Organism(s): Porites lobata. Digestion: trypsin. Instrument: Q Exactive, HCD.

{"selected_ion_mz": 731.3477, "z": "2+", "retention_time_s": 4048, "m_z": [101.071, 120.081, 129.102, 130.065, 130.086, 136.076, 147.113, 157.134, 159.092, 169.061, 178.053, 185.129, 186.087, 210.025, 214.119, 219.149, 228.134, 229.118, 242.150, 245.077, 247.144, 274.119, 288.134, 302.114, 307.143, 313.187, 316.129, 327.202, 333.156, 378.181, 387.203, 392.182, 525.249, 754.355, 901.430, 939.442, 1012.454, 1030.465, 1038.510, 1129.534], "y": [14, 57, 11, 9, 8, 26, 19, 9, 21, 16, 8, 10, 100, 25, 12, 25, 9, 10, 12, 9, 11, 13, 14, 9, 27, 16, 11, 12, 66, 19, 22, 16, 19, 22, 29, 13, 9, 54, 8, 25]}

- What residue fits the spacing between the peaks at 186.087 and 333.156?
  The spacing comes out at 147.069. That corresponds to phenylalanine (F), residue mass 147.068.

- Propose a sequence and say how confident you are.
  ANFVEFTQFAC(cam)K
Est. probability: 0.99

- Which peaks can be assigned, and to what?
  m/z 101.071: imm. Q
m/z 120.081: imm. F
m/z 129.102: y_1-H2O
m/z 130.086: y_1-NH3
m/z 147.113: y_1
m/z 169.061: b_2-NH3
m/z 186.087: b_2
m/z 219.149: internal-FV-CO
m/z 229.118: internal-VE
m/z 247.144: internal-FV
m/z 307.143: y_2
m/z 316.129: b_3-NH3
m/z 333.156: b_3
m/z 378.181: y_3
m/z 525.249: y_4
m/z 754.355: y_6
m/z 901.430: y_7
m/z 1012.454: y_8-H2O
m/z 1030.465: y_8
m/z 1129.534: y_9

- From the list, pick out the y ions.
  y1, y2, y3, y4, y6, y7, y8 and y9.